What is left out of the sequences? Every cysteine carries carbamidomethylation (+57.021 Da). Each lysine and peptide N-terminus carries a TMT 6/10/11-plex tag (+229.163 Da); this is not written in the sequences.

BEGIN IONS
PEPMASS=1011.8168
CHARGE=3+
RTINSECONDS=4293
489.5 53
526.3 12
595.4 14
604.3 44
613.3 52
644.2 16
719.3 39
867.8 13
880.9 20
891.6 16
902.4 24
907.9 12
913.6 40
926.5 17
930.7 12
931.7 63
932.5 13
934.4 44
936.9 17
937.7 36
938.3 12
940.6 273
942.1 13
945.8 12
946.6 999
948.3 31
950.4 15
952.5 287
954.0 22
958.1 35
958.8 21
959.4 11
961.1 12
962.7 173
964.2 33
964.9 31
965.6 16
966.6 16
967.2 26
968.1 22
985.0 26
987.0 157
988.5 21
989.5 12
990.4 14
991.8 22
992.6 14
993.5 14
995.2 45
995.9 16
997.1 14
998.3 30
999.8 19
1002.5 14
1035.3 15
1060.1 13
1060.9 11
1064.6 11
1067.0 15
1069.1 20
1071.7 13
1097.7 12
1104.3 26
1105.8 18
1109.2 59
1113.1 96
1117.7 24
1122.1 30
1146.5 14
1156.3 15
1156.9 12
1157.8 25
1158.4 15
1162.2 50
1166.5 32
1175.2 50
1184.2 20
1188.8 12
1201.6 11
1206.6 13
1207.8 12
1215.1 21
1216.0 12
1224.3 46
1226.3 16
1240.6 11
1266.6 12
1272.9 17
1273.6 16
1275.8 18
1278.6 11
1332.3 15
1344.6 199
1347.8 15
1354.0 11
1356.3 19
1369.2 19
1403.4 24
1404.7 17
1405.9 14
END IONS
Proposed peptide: RGTS[+79.9663]PRPPEGGLGYS[+79.9663]QLGDDDLK [0.75]; or RGTS[+79.9663]PRPPEGGLGY[+79.9663]SQLGDDDLK [0.10]; or RGT[+79.9663]SPRPPEGGLGYS[+79.9663]QLGDDDLK [0.10]
The doubt is over which residue is modified.
Neutral mass: 3032.429 Da
Fragment ions for the leading candidate: 489.5 -> y2, 604.3 -> y3, 613.3 -> b4-H3PO4, 719.3 -> y4, 902.4 -> b15-H3PO4(2+), 946.6 -> b6-H2O, 987.0 -> y16(2+), 1109.2 -> b19-H3PO4(2+), 1113.1 -> y19-H3PO4(2+), 1162.2 -> y19(2+), 1166.5 -> b20-H3PO4(2+), 1224.3 -> b21-H3PO4(2+), 1344.6 -> b10

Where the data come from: The sample was taken from Homo sapiens. Recorded for this sample: strain: HEK293T; material: cells; extract: phosphopeptide enrichment (Fe-NTA); fraction: 4. Proteolysis was carried out with trypsin. Mass spectrometer Orbitrap Fusion Lumos, fragmentation CID. Expect fragment mass errors of up to 0.5 m/z.